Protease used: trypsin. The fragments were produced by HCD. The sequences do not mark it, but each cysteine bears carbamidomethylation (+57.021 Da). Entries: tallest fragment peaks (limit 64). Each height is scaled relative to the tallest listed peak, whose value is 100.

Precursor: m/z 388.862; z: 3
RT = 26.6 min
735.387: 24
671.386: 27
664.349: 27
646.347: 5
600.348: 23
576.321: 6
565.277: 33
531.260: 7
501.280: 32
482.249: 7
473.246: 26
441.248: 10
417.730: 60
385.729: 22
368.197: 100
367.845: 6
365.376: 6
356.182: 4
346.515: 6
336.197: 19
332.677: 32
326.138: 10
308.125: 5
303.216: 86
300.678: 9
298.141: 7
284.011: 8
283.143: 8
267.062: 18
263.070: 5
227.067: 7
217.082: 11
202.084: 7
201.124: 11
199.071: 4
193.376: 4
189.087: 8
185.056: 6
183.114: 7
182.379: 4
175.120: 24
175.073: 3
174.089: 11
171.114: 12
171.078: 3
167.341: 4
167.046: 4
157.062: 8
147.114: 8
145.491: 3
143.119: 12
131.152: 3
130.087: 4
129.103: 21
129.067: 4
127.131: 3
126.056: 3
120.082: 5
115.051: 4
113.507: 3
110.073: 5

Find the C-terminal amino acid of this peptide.
It is arginine (R).

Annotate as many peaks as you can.
y1 +R = 175.120, y2 +K = 303.216, y4 +M[+15.9949]D = 565.277, y4^2+ = 283.143, y5 +V = 664.349, y5^2+ = 332.677, y6 +A = 735.387, y6^2+ = 368.197, y7^2+ +V = 417.730, y8^2+ +E = 482.249, b2 +NS = 202.084, y4-64 = 501.280, y5-64 = 600.348, y5-64^2+ = 300.678, y6-64 = 671.386, y6-64^2+ = 336.197, y7-64^2+ = 385.729, y8-18^2+ = 473.246, b2-17 = 185.056, a2 = 174.089, int VA-28 = 143.119, int VA = 171.114, int SE-28 = 189.087, int SE-18 = 199.071, int SE = 217.082, int M[+15.9949]D = 263.070

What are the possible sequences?
NSEVAVM[+15.9949]DKR, secure